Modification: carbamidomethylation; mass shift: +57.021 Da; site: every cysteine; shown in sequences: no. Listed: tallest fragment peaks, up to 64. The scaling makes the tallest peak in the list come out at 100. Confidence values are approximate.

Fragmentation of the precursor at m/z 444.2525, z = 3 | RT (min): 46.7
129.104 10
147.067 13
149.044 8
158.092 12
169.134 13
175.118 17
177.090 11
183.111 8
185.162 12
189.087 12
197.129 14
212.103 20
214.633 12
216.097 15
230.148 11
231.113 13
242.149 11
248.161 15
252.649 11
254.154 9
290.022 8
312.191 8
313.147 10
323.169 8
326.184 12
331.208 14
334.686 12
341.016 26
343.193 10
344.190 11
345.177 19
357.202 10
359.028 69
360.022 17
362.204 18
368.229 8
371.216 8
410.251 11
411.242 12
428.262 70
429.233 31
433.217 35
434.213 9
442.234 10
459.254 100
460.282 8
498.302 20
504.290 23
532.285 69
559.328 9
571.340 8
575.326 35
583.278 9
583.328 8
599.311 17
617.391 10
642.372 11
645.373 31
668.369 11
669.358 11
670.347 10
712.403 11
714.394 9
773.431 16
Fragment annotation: 248.161 y_2 +TK | 362.204 y_3 +N | 459.254 y_4 +P | 433.217 b_3 +FRE | 532.285 b_4 +V | 645.373 b_5 +I | 773.431 b_6 +Q | 129.104 y_1-H2O | 230.148 y_2-H2O | 344.190 y_3-H2O | 345.177 y_3-NH3 | 442.234 y_4-NH3 | 668.369 y_6-H2O | 669.358 y_6-NH3 | 334.686 y_6-H2O(2+) | 583.328 y_10-H2O(2+) | 504.290 a_4 | 498.302 int(REVI)
Peptide candidates:
  FREVIQVPNTK (almost certain, 99%)
Formula: C60H99N17O17 | Monoisotopic mass: 1329.7405 Da | Error: -3.6 ppm | Protein: rRNA biogenesis protein RRP36 (CHLRE_09g401663v5, A0A2K3DF15) | Observed mass: 1329.736 Da

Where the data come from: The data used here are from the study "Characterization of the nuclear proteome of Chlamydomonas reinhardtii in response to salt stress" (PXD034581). Taxonomy: Chlamydomonas reinhardtii. Sample conditions: strain: CC-503 cw92 mt+; material: cells; extract: nuclear proteins; medium: TAP medium; time: 24 h. The digest was prepared with trypsin. These spectra were measured on maXis.